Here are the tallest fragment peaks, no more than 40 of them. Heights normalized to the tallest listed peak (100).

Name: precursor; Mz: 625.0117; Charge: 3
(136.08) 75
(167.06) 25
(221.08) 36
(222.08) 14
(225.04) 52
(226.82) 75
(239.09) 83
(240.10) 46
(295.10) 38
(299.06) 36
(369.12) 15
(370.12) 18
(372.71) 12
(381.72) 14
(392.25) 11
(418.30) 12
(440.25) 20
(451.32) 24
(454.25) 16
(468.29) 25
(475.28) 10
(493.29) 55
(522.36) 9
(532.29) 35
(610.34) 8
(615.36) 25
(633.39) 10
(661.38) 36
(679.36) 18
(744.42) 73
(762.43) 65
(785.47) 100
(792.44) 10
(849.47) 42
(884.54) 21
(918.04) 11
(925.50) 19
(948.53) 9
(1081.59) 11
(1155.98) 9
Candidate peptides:
- [TMTpro]-STPATYVGLFPM[Oxidation]IR: near certain
Modifications: a TMTpro tag on the N-terminus and oxidation on M12 | Calculated mass: 1872.0140 Da | Bonds covered: 9 of 13 | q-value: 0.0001 | Measured neutral mass: 1872.013 Da | Residues the ladder does not order: P3-A4, P11-R14
Identified fragments:
(136.08) 75 (immonium Y)
(167.06) 25 (?)
(221.08) 36 (?)
(222.08) 14 (?)
(225.04) 52 (?)
(226.82) 75 (?)
(239.09) 83 (?)
(240.10) 46 (?)
(295.10) 38 (?)
(299.06) 36 (?)
(369.12) 15 (?)
(370.12) 18 (?)
(372.71) 12 (?)
(381.72) 14 (?)
(392.25) 11 (b1)
(418.30) 12 (?)
(440.25) 20 (?)
(451.32) 24 (?)
(454.25) 16 (?)
(468.29) 25 (y4-CH4SO)
(475.28) 10 (b2-H2O)
(493.29) 55 (b2)
(522.36) 9 (?)
(532.29) 35 (y4)
(610.34) 8 (?)
(615.36) 25 (y5-CH4SO)
(633.39) 10 (a4)
(661.38) 36 (b4)
(679.36) 18 (y5)
(744.42) 73 (b5-H2O)
(762.43) 65 (b5)
(785.47) 100 (y7-CH4SO)
(792.44) 10 (y6)
(849.47) 42 (y7)
(884.54) 21 (y8-CH4SO)
(918.04) 11 (?)
(925.50) 19 (b6)
(948.53) 9 (y8)
(1081.59) 11 (b8)
(1155.98) 9 (?)

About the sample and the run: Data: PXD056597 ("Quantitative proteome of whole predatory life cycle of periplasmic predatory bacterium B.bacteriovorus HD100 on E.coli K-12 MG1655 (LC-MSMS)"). Taxon: Bdellovibrio bacteriovorus HD100. Experimental condition: strain: HD100 and K-12 MG1655; material: cell pellet; genotype: wild type; medium: Ca/HEPES buffer. The enzyme used for digestion was trypsin. The spectra were recorded on Orbitrap Fusion Lumos.